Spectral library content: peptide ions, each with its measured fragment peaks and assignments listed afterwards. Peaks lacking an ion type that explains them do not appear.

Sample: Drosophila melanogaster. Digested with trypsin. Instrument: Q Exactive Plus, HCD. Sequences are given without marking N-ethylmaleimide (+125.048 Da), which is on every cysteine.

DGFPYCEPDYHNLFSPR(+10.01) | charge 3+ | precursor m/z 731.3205
185.128 22 (y(1))
320.124 15 (b(3))
369.213 17 (y(3))
489.181 17 (internal-PYC)
516.282 19 (y(4))
522.269 37 (y(8)²⁺)
618.224 25 (internal-PYCE)
624.947 98 (y(14)³⁺)
628.309 52 (y(10)²⁺)
629.365 16 (y(5))
683.825 17 (y(11)-H2O²⁺)
743.408 34 (y(6))
806.859 56 (y(12)²⁺)
830.304 15 (internal-PYCEPD)
880.463 20 (y(7))
888.388 41 (y(13)²⁺)
936.917 100 (y(14)²⁺)
1043.532 15 (y(8))
1255.611 48 (y(10))
Certainty: high

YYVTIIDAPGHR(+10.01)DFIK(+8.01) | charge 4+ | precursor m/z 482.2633
136.076 36 (Y immonium)
137.117 9 (y(1)-H2O)
155.127 14 (y(1))
187.144 7 (internal-TI-CO)
199.181 100 (internal-II-CO)
201.123 8 (internal-VT)
215.139 4 (internal-TI)
227.175 47 (internal-II)
229.118 9 (internal-ID)
233.165 4 (internal-FI-CO)
261.160 6 (internal-FI)
299.139 32 (a(2))
327.134 32 (b(2))
329.855 7 (y(8)³⁺)
346.176 10 (internal-YVT-H2O)
364.187 4 (internal-YVT)
415.280 7 (y(3))
426.202 9 (b(3))
445.752 5 (y(7)²⁺)
485.271 7 (y(8)-H2O²⁺)
494.279 74 (y(8)²⁺)
509.240 25 (b(4)-H2O)
520.790 4 (y(9)-H2O²⁺)
527.251 12 (b(4))
529.797 50 (y(9)²⁺)
573.277 4 (internal-PGHR(+10.01)D)
578.305 7 (y(10)-H2O²⁺)
587.310 80 (y(10)²⁺)
622.324 13 (b(5)-H2O)
640.336 5 (b(5))
643.852 29 (y(11)²⁺)
700.394 5 (y(12)²⁺)
720.346 5 (internal-PGHR(+10.01)DF)
750.918 6 (y(13)²⁺)
890.497 6 (y(7))
987.550 10 (y(8))
Certainty: high